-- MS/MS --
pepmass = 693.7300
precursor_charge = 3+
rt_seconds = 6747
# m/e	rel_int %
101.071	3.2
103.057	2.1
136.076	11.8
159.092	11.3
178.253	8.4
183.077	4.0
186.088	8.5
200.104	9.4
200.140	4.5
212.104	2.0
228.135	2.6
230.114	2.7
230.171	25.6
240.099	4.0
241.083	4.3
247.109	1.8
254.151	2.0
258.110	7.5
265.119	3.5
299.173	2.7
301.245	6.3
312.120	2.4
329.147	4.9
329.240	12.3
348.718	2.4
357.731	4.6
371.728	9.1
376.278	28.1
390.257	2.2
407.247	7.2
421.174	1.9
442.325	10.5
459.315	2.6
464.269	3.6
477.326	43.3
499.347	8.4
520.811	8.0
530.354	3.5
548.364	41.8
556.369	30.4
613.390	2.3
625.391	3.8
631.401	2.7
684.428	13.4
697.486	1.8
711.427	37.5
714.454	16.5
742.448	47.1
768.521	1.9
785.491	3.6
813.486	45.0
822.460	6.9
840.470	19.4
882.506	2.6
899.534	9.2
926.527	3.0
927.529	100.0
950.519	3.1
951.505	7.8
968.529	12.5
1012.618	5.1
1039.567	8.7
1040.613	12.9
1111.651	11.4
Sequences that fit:
#1 [TMT6plex]-VLGGWANIAQEYATK[TMT6plex] [99%]
Calculated mass: 2078.1566 Da; Error: +5.5 ppm; Bond coverage: 14 of 14; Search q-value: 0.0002; Source protein: Aconitate hydratase domain protein (Dhaf_1133, B8FZW9); Protein positions: 683-697; Species: Desulfitobacterium hafniense; Order taken from the database: none
Identified fragments: {"b7": 927.53, "b5": 742.45, "b6": 813.49, "y2": 477.33, "y3": 548.36, "y4": 711.43, "b4": 556.37, "y1": 376.28, "intact tag": 230.17, "y5": 840.47, "a5": 714.45, "b8": 1040.61, "y6": 968.53, "b1": 329.24, "Imm-Y": 136.08, "b9": 1111.65, "Imm-W": 159.09, "b2": 442.33, "internal AQ": 200.10, "a7": 899.53, "y7": 1039.57, "internal AN": 186.09, "b3": 499.35, "y6-NH3": 951.51, "internal QE": 258.11, "y5-H2O": 822.46, "a1": 301.25, "a8": 1012.62, "internal AQE": 329.15, "internal NI-CO": 200.14, "internal QE-H2O": 240.10, "a6": 785.49, "y3-H2O": 530.35, "Imm-Q": 101.07, "y6-H2O": 950.52, "internal QE-CO": 230.11, "internal ANI": 299.17, "internal NI": 228.14, "y2-H2O": 459.32, "internal QEY": 421.17}

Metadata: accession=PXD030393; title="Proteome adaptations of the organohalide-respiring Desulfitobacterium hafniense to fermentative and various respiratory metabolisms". Taxonomy: Desulfitobacterium hafniense DCB-2. Recorded for this sample: strain: DCB-2; material: cells; extract: OFF-Gel peptide fraction; fraction: 07. Enzymatic digestion was performed using trypsin. Instrument and fragmentation method: Orbitrap Fusion Lumos, HCD.